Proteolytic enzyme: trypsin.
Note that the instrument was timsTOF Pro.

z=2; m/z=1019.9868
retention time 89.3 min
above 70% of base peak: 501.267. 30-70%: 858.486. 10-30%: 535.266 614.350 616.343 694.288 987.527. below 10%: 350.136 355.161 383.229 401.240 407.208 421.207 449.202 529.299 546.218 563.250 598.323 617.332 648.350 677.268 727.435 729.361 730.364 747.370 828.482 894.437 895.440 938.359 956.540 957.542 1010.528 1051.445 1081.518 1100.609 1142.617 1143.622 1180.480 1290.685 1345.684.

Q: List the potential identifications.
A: FSDVNMDELEPLLETMR (99%)

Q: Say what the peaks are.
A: 350.14 is b3; 407.21 is y3; 421.21 is a4; 449.20 is b4; 546.22 is b5-NH3; 563.25 is b5; 677.27 is b6-NH3; 694.29 is b6; 938.36 is b8; 1051.45 is b9; 1180.48 is b10; 1345.68 is y11

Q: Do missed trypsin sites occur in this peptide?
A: Zero missed sites.

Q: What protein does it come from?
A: NADP-dependent oxidoreductase domain-containing protein (EDS130_LOCUS6879, A0A813VLI8, Adineta ricciae), residues 250 to 266; number of other genes with the same peptide: 1.

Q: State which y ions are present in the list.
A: y3 and y11.

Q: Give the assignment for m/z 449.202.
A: You are looking at b4 at m/z 449.202, which corresponds to the first 4 residues (FSDV), charge 1+.